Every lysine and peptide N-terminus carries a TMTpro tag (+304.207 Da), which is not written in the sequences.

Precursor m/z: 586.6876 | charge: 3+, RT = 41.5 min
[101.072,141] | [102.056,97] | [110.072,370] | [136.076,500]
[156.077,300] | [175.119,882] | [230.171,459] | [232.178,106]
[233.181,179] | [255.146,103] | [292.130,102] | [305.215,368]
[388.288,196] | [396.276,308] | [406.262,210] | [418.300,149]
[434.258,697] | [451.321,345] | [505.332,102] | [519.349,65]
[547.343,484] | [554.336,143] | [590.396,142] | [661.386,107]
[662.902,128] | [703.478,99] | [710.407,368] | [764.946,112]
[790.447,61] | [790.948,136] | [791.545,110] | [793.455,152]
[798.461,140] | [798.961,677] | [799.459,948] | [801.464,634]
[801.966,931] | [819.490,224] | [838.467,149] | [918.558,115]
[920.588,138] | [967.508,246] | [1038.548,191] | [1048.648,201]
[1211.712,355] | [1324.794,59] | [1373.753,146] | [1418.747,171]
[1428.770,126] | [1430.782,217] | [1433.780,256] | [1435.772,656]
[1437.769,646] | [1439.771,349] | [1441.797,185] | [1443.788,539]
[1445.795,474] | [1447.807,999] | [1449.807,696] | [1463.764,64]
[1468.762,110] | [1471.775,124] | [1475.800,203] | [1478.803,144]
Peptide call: EIYQEALKR
ID confidence: almost certain
Also possible: none
Modified residues: only the fixed ones
Calculated mass: 1757.0333 Da
Error: +4.4 ppm
Matched intensity: 32%
Protein: Tetratricopeptide repeat protein 19, mitochondrial (Ttc19, Q8CC21)
Position in protein: 329-337
Protein's organism: Mus musculus
Precursor neutral mass: 1757.041 Da
Stretches of unproven order: L7-K8
Peak annotations:
| m/z | ion |
|---|---|
| 175.119 | y1+ |
| 434.258 | b1+ |
| 136.076 | imm. Y |
| 547.343 | b2+ |
| 305.215 | tag ion |
| 710.407 | b3+ |
| 1211.712 | y7+ |
| 396.276 | y4++ |
| 967.508 | b5+ |
| 406.262 | a1+ |
| 1048.648 | y6+ |
| 1038.548 | b6+ |
| 838.467 | b4+ |
| 590.396 | y2-NH3+ |
| 101.072 | imm. Q |
| 920.588 | y5+ |
| 662.902 | y8++ |
| 791.545 | y4+ |
| 703.478 | y3-NH3+ |
| 102.056 | imm. E |
| 519.349 | a2+ |
| 1324.794 | y8+ |

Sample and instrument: The material is from Mus musculus. Experimental condition: material: heart tissue; fraction: 40. Protease: trypsin. Spectra were acquired by HCD fragmentation; the instrument was Q Exactive HF.